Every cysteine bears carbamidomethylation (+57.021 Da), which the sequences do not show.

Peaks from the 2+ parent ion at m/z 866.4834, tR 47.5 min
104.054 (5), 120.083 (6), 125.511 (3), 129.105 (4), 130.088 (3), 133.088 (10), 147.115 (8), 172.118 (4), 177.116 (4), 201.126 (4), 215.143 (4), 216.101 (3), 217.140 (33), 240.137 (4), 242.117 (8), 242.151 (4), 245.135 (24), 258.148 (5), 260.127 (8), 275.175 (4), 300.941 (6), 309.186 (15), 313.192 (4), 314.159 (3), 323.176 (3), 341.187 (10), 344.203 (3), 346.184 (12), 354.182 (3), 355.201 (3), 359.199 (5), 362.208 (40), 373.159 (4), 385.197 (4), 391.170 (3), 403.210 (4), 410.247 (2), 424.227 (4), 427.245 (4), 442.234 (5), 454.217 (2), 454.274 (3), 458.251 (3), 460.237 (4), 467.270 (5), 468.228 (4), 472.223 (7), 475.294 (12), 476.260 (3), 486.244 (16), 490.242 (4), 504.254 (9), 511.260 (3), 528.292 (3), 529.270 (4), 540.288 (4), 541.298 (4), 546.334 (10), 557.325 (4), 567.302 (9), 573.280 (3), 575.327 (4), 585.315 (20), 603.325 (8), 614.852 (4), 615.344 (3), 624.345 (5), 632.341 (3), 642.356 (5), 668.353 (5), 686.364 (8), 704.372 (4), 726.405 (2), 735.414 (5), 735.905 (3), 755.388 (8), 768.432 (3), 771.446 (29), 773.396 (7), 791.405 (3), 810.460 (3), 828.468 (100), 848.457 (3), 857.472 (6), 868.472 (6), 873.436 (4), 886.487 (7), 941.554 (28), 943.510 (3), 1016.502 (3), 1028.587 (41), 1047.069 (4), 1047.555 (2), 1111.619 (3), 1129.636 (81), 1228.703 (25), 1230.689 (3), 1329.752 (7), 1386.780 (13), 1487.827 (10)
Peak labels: 147.115 [y1]; 275.175 [y2]; 362.208 [y3]; 475.294 [y4]; 546.334 [y5]; 771.446 [y7]; 828.468 [y8]; 941.554 [y9]; 1028.587 [y10]; 1129.636 [y11]; 1228.703 [y12]; 614.852 [y12++]; 1329.752 [y13]; 1386.780 [y14]; 1487.827 [y15]; 245.135 [b2]; 346.184 [b3]; 403.210 [b4]; 504.254 [b5]; 603.325 [b6]; 704.372 [b7]; 791.405 [b8]; 129.105 [y1-H2O]; 130.088 [y1-NH3]; 258.148 [y2-NH3]; 810.460 [y8-H2O]; 1111.619 [y11-H2O]; 735.414 [y15-H2O++]; 735.905 [y15-NH3++]; 385.197 [b4-H2O]; 486.244 [b5-H2O]; 585.315 [b6-H2O]; 686.364 [b7-H2O]; 773.396 [b8-H2O]; 886.487 [b9-H2O]; 943.510 [b10-H2O]; 217.140 [a2]; 476.260 [a5]; 575.327 [a6]; 857.472 [parent-H2O++]; 201.126 [internal TV]; 215.143 [internal LT]; 216.101 [internal SQ]; 242.117 [internal TGT-H2O]; 260.127 [internal TGT]; 313.192 [internal QAI]; 354.182 [internal GPQA]; 355.201 [internal SIGP]; 359.199 [internal TGTV]; 410.247 [internal PQAI]; 104.054 [Imm-M]
Shortlist:
* MLTGTVTSIGPQAISQK: 0.99
Elemental formula: C74H130N20O25S; Precursor error: +16.5 ppm; Bond coverage: 14 of 16; Observed mass: 1730.952 Da; Order not shown by the fragments: M1-L2, P11-Q12

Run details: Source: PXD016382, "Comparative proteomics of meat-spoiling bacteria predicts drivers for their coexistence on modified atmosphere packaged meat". Recorded for this sample: material: bacterial cells; medium: meat simulation medium; time: exponential growth phase. Proteolysis: trypsin. Mass spectrometer: Q Exactive HF-X. Fragmentation method: HCD.